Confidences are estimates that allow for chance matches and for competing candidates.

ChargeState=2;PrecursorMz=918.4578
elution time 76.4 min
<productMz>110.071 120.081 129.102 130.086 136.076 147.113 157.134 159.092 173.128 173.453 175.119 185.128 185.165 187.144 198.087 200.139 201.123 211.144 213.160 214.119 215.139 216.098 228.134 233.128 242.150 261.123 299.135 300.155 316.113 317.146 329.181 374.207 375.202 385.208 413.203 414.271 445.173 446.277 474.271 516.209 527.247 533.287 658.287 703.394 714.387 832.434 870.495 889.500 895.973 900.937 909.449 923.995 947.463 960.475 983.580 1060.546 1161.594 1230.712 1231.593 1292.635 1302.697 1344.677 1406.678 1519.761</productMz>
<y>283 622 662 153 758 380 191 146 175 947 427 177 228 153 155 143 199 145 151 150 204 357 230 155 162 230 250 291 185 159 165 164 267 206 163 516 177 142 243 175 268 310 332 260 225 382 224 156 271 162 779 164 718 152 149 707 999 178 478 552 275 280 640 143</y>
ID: QSTLNMTIDEAVNIMR
Posterior probability: 0.99
Modified residues: none; Molecular formula: C75H130N22O27S2; Monoisotopic mass: 1834.8917 Da; Precursor mass error: +5.1 ppm; Bonds covered: 11 of 15; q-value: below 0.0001; Residues the ladder does not order: Q1-S2, A11-V12, N13-M15
Assignments: 1161.594 = y10 | 909.449 = precursor-H2O++ | 947.463 = y8 | 1060.546 = y9 | 1406.678 = y12 | 1292.635 = y11 | 175.119 = y1 | 832.434 = y7 | 216.098 = b2 | 658.287 = b6-NH3 | 533.287 = y4 | 300.155 = internal EAV | 527.247 = b5-NH3 | 703.394 = y6 | 299.135 = b3-H2O | 316.113 = internal DEA | 329.181 = internal TLN | 413.203 = b4-NH3 | 317.146 = b3 | 198.087 = b2-H2O | 1519.761 = y13

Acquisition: Species in the dataset: Sulfurospirillum multivorans and Sulfurospirillum cavolei NBRC 109482. Sample conditions: material: cells; extract: crude extract, short SDS gel cleanup. Protein cleavage by trypsin. Setup: Orbitrap Fusion, HCD.